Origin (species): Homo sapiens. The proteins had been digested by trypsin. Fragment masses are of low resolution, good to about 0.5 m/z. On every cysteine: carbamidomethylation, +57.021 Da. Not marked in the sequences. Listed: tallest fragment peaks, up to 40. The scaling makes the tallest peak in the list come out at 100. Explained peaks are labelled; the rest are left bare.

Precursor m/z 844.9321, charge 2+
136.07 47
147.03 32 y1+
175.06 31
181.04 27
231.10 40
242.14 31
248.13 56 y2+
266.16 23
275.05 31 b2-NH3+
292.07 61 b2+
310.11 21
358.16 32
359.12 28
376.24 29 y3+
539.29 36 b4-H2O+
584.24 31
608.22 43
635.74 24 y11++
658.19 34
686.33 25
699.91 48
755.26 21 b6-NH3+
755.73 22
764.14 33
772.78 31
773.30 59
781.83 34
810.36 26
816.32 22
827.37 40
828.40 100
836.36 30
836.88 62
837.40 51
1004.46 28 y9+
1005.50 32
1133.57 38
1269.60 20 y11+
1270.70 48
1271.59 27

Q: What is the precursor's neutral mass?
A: It comes to 1687.850 Da, via (m/z − 1.00728) × 2.

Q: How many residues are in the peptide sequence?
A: Number of residues: 14.

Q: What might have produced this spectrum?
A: YQKHQSLEAEVQTK
Confidence: confident, 99%

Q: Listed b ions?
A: b2.

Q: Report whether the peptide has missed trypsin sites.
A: Count: 1. Location: after K3.